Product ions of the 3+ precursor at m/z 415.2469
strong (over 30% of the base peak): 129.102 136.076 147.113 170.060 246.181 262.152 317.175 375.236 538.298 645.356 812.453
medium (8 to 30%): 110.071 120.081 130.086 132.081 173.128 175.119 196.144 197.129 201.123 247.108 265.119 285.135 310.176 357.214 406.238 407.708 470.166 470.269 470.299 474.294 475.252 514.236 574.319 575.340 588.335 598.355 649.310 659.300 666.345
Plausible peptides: {"KLVEAGATVEVK": "almost certain"}
Modifications: none
Theoretical neutral mass: 1242.7184 Da
Mass error: +0.4 ppm
Intensity explained: 25%
Backbone bonds with an ion: 6 of 11
Measured neutral mass: 1242.719 Da
Termini: one end was not made by the enzyme
Order not fixed by the main ion series: K1-E4, A5-G6, V9-E10
Explained peaks: 129.102 is y1-H2O; 130.086 is y1-NH3; 147.113 is y1; 246.181 is y2; 357.214 is y3-H2O; 470.299 is b4; 474.294 is y4; 575.340 is y5; 598.355 is b6

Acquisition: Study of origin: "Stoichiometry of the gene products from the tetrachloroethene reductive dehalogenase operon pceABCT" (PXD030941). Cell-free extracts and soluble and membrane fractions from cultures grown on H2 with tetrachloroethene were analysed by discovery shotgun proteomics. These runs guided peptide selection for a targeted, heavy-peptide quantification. Peptides were produced with trypsin as the protease. MS used: Orbitrap Exploris 480.